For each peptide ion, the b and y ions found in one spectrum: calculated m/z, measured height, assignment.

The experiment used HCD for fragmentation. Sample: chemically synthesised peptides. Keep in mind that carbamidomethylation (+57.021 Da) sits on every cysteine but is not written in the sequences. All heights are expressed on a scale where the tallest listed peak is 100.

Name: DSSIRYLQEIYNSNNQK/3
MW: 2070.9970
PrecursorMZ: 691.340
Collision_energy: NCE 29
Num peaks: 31
147.113 8 y1
203.066 9 b2
275.171 3 y2
290.098 3 b3
352.670 2 y6²⁺
361.677 2 b6²⁺
389.214 9 y3
418.219 5 b7²⁺
434.201 7 y7²⁺
482.248 23 b8²⁺
490.743 2 y8²⁺
503.257 9 y4
546.770 37 b9²⁺
555.265 1 y9²⁺
559.283 8 b5
590.289 35 y5
603.312 3 b10²⁺
704.332 59 y6
722.347 10 b6
785.381 1 b13²⁺
835.431 36 b7
867.396 100 y7
891.960 4 y14²⁺
935.476 15 y15²⁺
963.489 26 b8
980.480 15 y8
1092.532 80 b9
1109.522 12 y9
1205.616 23 b10
1237.581 1 y10
1368.679 3 b11

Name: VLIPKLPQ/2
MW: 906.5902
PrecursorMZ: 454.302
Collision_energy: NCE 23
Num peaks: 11
213.160 70 b2
244.129 17 y2
291.684 6 y5²⁺
326.244 11 b3
348.226 14 y6²⁺
357.213 5 y3
485.308 1 y4
582.361 100 y5
664.476 2 b6
695.445 38 y6
808.529 4 y7

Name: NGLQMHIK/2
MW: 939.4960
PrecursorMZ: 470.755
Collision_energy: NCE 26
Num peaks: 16
147.113 32 y1
172.072 58 b2
260.197 25 y2
285.156 53 b3
328.681 7 y5²⁺
385.223 17 y6²⁺
397.256 24 y3
413.214 9 b4
413.734 49 y7²⁺
528.296 49 y4
544.255 1 b5
656.355 100 y5
681.314 16 b6
769.439 30 y6
794.398 13 b7
826.460 29 y7